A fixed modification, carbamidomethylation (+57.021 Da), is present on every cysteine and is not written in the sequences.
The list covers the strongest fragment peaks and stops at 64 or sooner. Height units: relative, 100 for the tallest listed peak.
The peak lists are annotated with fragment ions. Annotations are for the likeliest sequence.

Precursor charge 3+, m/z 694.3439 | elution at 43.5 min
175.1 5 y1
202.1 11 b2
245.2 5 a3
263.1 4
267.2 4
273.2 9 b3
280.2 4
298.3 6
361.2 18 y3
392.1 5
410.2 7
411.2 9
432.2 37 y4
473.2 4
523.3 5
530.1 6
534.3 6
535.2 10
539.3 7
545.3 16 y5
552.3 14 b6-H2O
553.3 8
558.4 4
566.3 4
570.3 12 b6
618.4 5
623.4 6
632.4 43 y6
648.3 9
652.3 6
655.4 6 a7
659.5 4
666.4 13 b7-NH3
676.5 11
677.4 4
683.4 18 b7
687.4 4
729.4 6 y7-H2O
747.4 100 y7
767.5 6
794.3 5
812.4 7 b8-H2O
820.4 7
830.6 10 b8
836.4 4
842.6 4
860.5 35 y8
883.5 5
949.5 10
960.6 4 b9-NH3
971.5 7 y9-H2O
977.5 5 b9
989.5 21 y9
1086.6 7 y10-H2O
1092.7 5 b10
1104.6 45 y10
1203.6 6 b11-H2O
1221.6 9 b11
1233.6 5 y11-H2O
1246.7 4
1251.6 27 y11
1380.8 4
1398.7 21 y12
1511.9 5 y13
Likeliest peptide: SNAPTVIFFDEIDSIAGQ[+0.9840]R (confidence 0.98)
Molecular formula: C92H141N23O32; Precursor error: -0.7 ppm; Explained intensity: 74%; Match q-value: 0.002

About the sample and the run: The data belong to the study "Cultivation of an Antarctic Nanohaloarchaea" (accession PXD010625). Experimental condition: run type: fraction series; organism: Candidatus Nanohaloarchaeum antarcticus with Halorubrum lacusprofundi (enrichment co-culture); material: cells (whole cell protein extract); extract: SDS-PAGE gel slice, in-gel trypsin digest; fraction: gel slice 95-175 kDa. The protein sample was treated with trypsin for digestion. Run on Orbitrap Fusion Lumos. Low-resolution MS/MS; allow 0.5 m/z on fragment masses.